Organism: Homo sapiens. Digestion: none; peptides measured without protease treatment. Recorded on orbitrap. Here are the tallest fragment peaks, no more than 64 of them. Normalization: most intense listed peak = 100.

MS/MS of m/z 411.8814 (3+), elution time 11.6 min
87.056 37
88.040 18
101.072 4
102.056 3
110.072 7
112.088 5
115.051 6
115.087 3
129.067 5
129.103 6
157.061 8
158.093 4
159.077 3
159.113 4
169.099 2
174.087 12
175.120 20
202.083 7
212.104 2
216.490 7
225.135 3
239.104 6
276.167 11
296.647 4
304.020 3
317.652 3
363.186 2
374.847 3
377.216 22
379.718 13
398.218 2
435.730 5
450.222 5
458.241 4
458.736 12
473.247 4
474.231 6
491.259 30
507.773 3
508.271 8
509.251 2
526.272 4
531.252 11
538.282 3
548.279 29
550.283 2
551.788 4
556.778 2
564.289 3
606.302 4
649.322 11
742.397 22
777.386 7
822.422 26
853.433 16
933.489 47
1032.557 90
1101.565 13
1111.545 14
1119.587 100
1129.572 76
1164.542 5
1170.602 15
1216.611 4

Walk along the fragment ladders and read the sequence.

The precursor sits at m/z 411.8814 with charge 3+, so the neutral mass is 1232.622 Da.

y series | from C-terminus | start H2O + H+ (19.018):
y1 175.120: +156.102 = R
y2 276.167: +101.047 = T
y3 377.216: +101.049 = T
y4 491.259: +114.043 = N
y5 548.279: +57.020 = G
y6 649.322: +101.043 = T
y7 777.386: +128.064 = Q
y8 933.489: +156.103 = R
y9 1032.557: +99.068 = V
y10 1119.587: +87.030 = S
From the last y ion to the whole peptide (MH+): 114.04 = N

NSVRQTGNTTR is the matched peptide, and its calculated mass is 1232.622 Da.

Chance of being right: 99%
Peak labels: y10 = 1119.587, y9 = 1032.557, y8 = 933.489, a1 = 87.056, y4 = 491.259, y5 = 548.279, y3 = 377.216, y1 = 175.120, a2 = 174.087, y8-NH3++ = 458.736, y2 = 276.167, y5-NH3 = 531.252, y6 = 649.322, y9-NH3++ = 508.271, y7 = 777.386, b2 = 202.083, y4-NH3 = 474.231, imm R-NH3 = 112.088, y8-H2O++ = 458.241, y1-NH3 = 158.093, y4-H2O = 473.247, imm Q = 101.072, y10-NH3++ = 551.788, int(TG) = 159.077, y9-H2O++ = 507.773, b7-H2O++ = 363.186